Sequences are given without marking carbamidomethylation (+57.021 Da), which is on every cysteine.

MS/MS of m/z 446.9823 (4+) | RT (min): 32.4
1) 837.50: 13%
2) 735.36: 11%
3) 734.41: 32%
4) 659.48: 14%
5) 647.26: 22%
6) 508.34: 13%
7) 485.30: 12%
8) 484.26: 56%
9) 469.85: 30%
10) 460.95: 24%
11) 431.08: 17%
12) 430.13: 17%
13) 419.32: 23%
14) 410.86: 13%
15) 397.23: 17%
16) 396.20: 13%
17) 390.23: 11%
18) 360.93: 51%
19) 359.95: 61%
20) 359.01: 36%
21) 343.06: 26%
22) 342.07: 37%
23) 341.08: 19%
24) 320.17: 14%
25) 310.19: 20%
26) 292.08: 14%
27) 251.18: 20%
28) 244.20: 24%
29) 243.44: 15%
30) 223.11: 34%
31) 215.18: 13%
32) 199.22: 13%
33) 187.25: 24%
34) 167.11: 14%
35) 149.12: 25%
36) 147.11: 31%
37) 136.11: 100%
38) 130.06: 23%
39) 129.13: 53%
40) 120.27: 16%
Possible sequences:
1. KEHITLDTLSYSSYK - very high, 99%
Calculated monoisotopic mass: 1783.8992 Da; Mass error: +0.5 ppm; Explained intensity: 47%; Backbone bonds with an ion: 9 of 14; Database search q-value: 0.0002; Species: Homo sapiens; Neutral mass: 1783.900 Da; Order not shown by the fragments: K1-I4, T5-D7
Labelled peaks: 129.13 -> y1-H2O; 136.11 -> immonium Y; 147.11 -> y1; 199.22 -> y3 2+; 292.08 -> y2-H2O; 310.19 -> y2; 397.23 -> y3; 419.32 -> b7 2+; 460.95 -> b8-H2O 2+; 469.85 -> b8 2+; 484.26 -> y4; 485.30 -> y4 13C; 508.34 -> b4; 647.26 -> y5; 734.41 -> y6; 735.36 -> y6 13C; 837.50 -> b7

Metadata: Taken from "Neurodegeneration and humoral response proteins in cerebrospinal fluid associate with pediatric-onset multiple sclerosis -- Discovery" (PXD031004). The sample analysed here came from Homo sapiens. Experimental condition: material: cerebrospinal fluid; time: first demyelinating attack. Digested with trypsin. The instrument used was Orbitrap Fusion. Fragments were measured at unit resolution, so match them within 0.5 m/z.